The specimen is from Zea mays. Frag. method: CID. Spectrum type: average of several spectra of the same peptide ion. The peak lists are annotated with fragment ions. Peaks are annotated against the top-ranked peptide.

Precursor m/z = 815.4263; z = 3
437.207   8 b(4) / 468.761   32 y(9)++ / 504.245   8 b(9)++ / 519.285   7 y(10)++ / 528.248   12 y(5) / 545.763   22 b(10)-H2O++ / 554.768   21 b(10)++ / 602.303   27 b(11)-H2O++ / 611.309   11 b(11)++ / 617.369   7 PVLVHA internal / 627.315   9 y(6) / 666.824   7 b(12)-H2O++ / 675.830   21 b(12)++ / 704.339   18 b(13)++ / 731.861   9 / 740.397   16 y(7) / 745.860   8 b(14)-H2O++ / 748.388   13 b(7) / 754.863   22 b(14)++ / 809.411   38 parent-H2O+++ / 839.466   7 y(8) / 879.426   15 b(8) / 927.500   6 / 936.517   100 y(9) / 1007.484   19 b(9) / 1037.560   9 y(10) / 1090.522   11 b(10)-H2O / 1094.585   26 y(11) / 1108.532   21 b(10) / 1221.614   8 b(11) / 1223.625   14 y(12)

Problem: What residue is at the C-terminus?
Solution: That is phenylalanine (F).

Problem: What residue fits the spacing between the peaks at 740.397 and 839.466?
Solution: Taking the difference yields 99.069, in agreement with valine (V), residue mass 99.068.

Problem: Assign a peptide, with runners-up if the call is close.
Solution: DAIHPTLMQTLEGTPVLVHAGPF
How sure: 99%

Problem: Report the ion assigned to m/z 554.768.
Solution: Peak at m/z 554.768, assigned b(10)++: the first 10 residues (DAIHPTLMQT), charge 2+.

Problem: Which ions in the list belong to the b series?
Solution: b4, b7, b8, b9, b10, b11, b12, b13 and b14.

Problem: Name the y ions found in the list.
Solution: y5, y6, y7, y8, y9, y10, y11 and y12.